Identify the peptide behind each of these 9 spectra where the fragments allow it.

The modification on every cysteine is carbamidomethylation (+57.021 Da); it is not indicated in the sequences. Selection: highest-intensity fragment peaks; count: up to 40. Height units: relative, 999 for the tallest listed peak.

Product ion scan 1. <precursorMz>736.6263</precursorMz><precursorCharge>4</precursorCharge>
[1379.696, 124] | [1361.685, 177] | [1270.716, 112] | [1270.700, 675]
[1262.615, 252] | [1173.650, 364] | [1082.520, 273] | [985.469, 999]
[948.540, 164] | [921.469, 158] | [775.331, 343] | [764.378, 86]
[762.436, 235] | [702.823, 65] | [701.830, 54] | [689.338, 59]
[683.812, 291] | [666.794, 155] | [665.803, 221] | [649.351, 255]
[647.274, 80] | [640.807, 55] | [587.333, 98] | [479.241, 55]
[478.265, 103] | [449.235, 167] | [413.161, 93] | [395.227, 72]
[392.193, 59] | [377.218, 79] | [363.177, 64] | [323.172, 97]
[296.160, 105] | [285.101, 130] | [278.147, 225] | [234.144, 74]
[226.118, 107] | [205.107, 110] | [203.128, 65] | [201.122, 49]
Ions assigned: 948.540 y18++, 647.274 b5+, 234.144 y2+, 363.177 b3+
Call: SKM(ox)M(ox)HNSLSRLPPASLSSNLVACVPSK - about even

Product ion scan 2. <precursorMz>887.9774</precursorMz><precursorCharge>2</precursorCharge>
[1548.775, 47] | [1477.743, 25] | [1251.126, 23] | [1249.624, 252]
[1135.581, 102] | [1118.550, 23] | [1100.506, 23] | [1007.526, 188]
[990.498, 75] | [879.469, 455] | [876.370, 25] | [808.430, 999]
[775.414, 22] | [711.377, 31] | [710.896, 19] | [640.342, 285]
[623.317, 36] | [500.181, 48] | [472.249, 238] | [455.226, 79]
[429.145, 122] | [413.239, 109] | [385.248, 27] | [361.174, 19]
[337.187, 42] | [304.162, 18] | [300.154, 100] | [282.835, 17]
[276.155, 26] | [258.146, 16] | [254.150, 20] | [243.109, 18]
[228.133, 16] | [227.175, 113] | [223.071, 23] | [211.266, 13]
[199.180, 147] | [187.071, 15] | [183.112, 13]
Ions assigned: 808.430 y8+, 879.469 y9+, 640.342 y6+, 1249.624 y12+, 472.249 y4+, 1007.526 y10+, 199.180 a2+, 227.175 b2+, 413.239 b4+, 1135.581 y11+, 300.154 LAD internal, 455.226 y4-NH3+, 990.498 y10-NH3+, 1548.775 y15+, 337.187 APAP internal, 623.317 y6-NH3+, 711.377 y7+, 1477.743 y14+, 1118.550 y11-NH3+, 304.162 y2+, 243.109 NQ internal, 228.133 LN internal, 187.071 AD internal
Call: ILADLNQQAPAPAPAER - almost certain
Formula: C77H127N23O25; Monoisotopic mass: 1773.9373 Da; Cleavages seen: 12 of 16

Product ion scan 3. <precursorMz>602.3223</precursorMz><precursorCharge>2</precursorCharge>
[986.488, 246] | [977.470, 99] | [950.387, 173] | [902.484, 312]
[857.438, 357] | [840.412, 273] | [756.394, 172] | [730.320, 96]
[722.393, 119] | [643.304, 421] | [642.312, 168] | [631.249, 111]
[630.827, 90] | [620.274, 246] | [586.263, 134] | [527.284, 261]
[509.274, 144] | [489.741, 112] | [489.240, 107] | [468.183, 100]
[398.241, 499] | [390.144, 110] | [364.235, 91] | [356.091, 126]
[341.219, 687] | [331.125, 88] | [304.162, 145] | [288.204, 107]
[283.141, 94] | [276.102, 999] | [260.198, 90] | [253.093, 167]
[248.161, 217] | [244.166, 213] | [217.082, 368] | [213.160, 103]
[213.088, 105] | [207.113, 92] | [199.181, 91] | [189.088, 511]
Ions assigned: 840.412 y7+, 248.161 y2+, 304.162 y5-NH3++, 489.741 y8++ isotope, 489.240 y8++, 977.470 y8+, 199.181 a2+, 364.235 b3+
Call: LLHSENYVTK - highly likely
Formula: C54H86N14O17; Monoisotopic mass: 1202.6295 Da; Cleavages seen: 3 of 9

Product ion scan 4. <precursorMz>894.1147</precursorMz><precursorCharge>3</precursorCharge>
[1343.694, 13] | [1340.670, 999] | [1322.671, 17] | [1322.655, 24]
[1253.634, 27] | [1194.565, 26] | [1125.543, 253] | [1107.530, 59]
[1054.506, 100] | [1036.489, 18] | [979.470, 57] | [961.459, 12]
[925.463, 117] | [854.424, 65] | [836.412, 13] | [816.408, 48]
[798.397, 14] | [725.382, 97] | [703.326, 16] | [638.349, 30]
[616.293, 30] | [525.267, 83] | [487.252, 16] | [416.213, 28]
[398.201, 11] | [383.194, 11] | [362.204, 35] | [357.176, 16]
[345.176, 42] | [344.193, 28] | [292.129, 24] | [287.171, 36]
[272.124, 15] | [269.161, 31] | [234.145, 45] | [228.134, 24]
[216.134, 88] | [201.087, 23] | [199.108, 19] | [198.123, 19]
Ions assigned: -
Call: no peptide assigned

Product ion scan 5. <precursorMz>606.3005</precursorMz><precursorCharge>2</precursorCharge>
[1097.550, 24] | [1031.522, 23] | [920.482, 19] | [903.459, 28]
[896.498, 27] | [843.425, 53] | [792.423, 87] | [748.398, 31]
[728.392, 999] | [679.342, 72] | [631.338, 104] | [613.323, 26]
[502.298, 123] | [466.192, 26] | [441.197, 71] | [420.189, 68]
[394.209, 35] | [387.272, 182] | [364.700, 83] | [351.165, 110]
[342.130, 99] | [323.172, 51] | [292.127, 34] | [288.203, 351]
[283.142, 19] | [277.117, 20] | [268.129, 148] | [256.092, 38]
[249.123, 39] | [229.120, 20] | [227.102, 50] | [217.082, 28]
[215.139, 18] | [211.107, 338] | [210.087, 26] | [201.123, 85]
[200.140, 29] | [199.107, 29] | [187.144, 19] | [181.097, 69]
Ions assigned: 288.203 y2+, 792.423 y6+, 679.342 y5+, 420.189 b3+, 292.127 b2+, 903.459 y7-NH3+, 1031.522 y8-NH3+, 920.482 y7+
Call: YQQLFEDIR - about even

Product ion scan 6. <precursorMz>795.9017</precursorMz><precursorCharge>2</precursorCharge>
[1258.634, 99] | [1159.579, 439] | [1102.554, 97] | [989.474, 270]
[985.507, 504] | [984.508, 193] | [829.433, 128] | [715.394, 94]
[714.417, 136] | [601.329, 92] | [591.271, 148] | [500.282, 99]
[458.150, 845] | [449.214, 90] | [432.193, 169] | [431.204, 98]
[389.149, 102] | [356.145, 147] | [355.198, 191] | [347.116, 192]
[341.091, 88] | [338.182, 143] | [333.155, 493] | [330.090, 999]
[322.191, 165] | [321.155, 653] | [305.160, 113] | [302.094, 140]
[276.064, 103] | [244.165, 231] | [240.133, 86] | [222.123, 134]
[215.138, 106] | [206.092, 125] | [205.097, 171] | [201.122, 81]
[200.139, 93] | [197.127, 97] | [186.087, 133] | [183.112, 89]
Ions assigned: 333.155 b3+, 1159.579 y10+, 989.474 y8+, 244.165 y2+, 355.198 y3-NH3+, 205.097 b2+, 714.417 y6+, 829.433 y7+, 305.160 a3+, 389.149 LCD internal, 500.282 y4+, 1258.634 y11+, 1102.554 y9+, 601.329 y5+
Call: FGQVGLCDLTQQPK - almost certain
Formula: C69H111N19O22S; Monoisotopic mass: 1589.7872 Da; Cleavages seen: 10 of 13

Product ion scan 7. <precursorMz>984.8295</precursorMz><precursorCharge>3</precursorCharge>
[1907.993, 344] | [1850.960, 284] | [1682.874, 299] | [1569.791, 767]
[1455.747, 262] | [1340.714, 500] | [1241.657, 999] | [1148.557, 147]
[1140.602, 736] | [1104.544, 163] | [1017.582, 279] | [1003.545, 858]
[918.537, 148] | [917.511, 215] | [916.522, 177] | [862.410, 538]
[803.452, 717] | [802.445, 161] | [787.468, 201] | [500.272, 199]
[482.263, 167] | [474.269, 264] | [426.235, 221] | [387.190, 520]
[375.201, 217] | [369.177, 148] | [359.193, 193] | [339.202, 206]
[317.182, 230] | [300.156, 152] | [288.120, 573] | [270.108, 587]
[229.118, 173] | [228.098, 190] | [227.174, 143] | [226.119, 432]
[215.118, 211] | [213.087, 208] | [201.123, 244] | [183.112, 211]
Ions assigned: 1241.657 y11+, 1003.545 y9+, 1569.791 y14+, 1140.602 y10+, 270.108 b3-H2O+, 288.120 b3+, 387.190 b4+, 1340.714 y12+, 226.119 GPA internal, 1907.993 y18+, 1682.874 y15+, 1850.960 y17+, 474.269 y4+, 1455.747 y13+, 201.123 VT internal, 375.201 y3+, 183.112 VT-H2O internal, 339.202 GPAL internal, 787.468 y7+, 500.272 b5+, 359.193 a4+, 916.522 y8+, 229.118 EV internal, 482.263 b5-H2O+, 300.156 VAE internal, 369.177 b4-H2O+, 227.174 IL internal
Call: GTEVILACNSGPALNDVTHSESLIVAER - almost certain
Formula: C124H206N36O45S; Monoisotopic mass: 2951.4658 Da; Cleavages seen: 16 of 27

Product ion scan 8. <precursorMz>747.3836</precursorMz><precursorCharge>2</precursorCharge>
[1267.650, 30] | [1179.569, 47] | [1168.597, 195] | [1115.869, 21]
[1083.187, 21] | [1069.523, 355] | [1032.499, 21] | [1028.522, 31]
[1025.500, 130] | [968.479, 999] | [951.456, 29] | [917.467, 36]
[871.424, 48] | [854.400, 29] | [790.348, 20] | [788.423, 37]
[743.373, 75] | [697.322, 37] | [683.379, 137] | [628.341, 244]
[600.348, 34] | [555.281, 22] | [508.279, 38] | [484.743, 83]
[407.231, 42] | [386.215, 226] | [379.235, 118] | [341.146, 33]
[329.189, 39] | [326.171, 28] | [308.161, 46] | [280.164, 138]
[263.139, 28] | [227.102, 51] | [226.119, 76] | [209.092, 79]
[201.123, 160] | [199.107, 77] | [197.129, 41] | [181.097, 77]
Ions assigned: 968.479 y9+, 1069.523 y10+, 628.341 y6+, 386.215 y4+, 1168.597 y11+, 201.123 VT internal, 484.743 y9++, 209.092 b2-H2O+, 199.107 a2+, 226.119 PQ internal, 743.373 y7+, 227.102 b2+, 871.424 y8+, 308.161 b3-H2O+, 407.231 b4-H2O+, 197.129 PV internal, 329.189 y3+, 508.279 b5-H2O+, 341.146 PQD internal, 1267.650 y12+, 951.456 y9-NH3+, 854.400 y8-NH3+, 326.171 b3+
Call: EPVVTPQDLEGPGR - almost certain
Formula: C64H104N18O23; Monoisotopic mass: 1492.7522 Da; Cleavages seen: 9 of 13

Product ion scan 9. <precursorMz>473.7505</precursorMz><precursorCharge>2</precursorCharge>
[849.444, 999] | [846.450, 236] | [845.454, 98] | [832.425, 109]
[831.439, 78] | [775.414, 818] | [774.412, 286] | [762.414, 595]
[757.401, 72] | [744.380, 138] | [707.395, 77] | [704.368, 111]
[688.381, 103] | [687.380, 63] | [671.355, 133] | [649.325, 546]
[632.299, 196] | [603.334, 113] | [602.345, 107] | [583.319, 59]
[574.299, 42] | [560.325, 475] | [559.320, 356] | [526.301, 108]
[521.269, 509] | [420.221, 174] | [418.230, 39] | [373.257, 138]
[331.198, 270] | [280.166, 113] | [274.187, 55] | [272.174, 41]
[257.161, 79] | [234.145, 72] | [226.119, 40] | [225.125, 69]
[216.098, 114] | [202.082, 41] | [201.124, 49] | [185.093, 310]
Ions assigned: 559.320 y5+, 774.412 y8+, 373.257 y3+, 280.166 y5++, 845.454 y9+, 257.161 y2-NH3+, 687.380 y7+, 274.187 y2+
Call: TASGAGEVVR - highly likely
Formula: C38H67N13O15; Monoisotopic mass: 945.4880 Da; Cleavages seen: 6 of 9
Likely co-fragmented peptide: PSLQTSSAR/2 at m/z 473.75, with 185.093 b2+, 420.221 y4+, 521.269 y5+, 649.325 y6+, 762.414 y7+, 849.444 y8+

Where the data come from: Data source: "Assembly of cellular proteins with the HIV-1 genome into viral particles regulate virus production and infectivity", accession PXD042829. The sample material stems from Homo sapiens. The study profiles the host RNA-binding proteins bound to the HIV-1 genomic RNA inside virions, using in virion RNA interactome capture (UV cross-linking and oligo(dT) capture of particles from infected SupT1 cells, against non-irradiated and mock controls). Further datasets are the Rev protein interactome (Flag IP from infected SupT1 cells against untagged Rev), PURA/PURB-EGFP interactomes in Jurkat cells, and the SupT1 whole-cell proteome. Enzyme used for proteolysis: trypsin. Tandem mass spectra were obtained on Q Exactive. The software merged each recognised isotope cluster into one peak at charge 1.